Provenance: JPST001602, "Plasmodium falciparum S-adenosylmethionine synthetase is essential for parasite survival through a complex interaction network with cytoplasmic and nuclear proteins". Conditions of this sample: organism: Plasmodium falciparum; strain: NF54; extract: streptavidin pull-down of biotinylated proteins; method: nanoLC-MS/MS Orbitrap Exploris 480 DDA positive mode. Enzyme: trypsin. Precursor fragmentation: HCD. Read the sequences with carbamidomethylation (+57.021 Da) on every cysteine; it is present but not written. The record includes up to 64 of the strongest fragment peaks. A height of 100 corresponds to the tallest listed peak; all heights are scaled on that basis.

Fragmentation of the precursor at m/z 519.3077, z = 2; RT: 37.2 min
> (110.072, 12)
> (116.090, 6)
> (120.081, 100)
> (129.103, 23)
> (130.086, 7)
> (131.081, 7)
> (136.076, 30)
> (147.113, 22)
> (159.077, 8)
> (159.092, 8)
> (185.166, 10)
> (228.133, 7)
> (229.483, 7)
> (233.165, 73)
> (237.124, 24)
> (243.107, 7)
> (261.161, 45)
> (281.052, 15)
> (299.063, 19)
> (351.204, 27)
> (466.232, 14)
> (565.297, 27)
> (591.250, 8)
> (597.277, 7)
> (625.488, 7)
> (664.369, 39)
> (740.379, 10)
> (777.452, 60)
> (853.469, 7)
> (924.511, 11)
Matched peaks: 147.113: y1, 351.204: y3, 466.232: y4, 565.297: y5, 664.369: y6, 777.452: y7, 924.511: y8, 261.161: b2, 129.103: y1-H2O, 130.086: y1-NH3, 233.165: a2, 120.081: imm F
Suggested sequence: LFIVVDGFK, 0.99
Elemental formula: C52H80N10O12
Intensity explained: 69%
Bond coverage: 7 of 8
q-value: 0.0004
Order not fixed by the main ion series: G7-F8